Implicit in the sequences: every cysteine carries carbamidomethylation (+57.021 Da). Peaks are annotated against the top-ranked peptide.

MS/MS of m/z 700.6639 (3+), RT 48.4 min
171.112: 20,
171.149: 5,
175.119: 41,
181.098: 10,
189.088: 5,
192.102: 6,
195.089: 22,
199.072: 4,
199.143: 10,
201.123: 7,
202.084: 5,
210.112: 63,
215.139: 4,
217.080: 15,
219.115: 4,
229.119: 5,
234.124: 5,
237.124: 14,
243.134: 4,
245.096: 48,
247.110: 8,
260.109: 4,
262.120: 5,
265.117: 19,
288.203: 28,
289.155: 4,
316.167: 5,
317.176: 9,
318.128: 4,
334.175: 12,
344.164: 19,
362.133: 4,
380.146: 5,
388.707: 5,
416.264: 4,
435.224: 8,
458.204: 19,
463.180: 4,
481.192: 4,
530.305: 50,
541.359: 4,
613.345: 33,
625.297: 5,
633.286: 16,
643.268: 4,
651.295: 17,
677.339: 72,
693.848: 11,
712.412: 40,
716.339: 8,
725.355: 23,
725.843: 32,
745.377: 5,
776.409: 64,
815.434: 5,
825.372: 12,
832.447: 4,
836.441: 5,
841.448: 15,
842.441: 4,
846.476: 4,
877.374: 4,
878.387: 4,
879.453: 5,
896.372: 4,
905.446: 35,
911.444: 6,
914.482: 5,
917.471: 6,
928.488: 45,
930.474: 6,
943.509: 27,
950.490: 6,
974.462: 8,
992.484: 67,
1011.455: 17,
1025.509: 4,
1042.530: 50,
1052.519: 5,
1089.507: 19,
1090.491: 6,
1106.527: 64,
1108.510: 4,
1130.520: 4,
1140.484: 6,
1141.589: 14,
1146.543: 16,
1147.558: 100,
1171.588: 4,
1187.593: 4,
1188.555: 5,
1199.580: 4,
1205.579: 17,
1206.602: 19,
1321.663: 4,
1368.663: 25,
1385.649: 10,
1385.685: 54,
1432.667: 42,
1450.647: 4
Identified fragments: 175.119 = y1, 288.203 = y2, 416.264 = y3, 530.305 = y4, 677.339 = y5, 776.409 = y6, 388.707 = y6++, 905.446 = y7, 992.484 = y8, 1106.527 = y9, 1205.579 = y10, 725.355 = y12++, 171.112 = b2, 334.175 = b3, 435.224 = b4, 651.295 = b6, 1108.510 = b10, 613.345 = y5-CH4SO, 712.412 = y6-CH4SO, 841.448 = y7-CH4SO, 928.488 = y8-CH4SO, 974.462 = y8-H2O, 1042.530 = y9-CH4SO, 1089.507 = y9-NH3, 1141.589 = y10-CH4SO, 1187.593 = y10-H2O, 1188.555 = y10-NH3, 1385.685 = y12-CH4SO, 1432.667 = y12-NH3, 716.339 = y12-H2O++, 316.167 = b3-H2O, 633.286 = b6-H2O, 877.374 = b8-H2O, 1090.491 = b10-H2O, 318.128 = TDT internal, 344.164 = PM(+15.99)V internal, 362.133 = YTD-H2O internal, 380.146 = YTD internal, 458.204 = PM(+15.99)VN internal, 481.192 = YTDT internal
Best match: GLYTDTPM(+15.99)VNSEVM(+15.99)NQIR
How sure: 0.99
Modified residues: oxidation on M8 and oxidation on M14
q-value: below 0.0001
Source protein: FAD/NAD(P)-binding domain-containing protein (SMACR_08958, A0A8S8ZAP4)
Taxon: Sordaria macrospora
Precursor neutral mass: 2098.970 Da
Order not shown by the fragments: G1-L2, D5-T6, P7-M8

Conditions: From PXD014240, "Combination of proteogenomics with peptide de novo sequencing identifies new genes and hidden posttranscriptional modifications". Species sampled: Sordaria macrospora. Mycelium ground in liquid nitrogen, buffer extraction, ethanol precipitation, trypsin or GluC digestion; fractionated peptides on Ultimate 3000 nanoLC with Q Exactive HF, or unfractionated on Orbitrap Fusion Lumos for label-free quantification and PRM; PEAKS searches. Recorded for this sample: strain: R19027 (wild type); genotype: wild type; genome: PRJNA391581; material: mycelium; time: 7 days; medium: BMM liquid medium; method: trypsin digestion, pH 8. Protease for the digest: trypsin.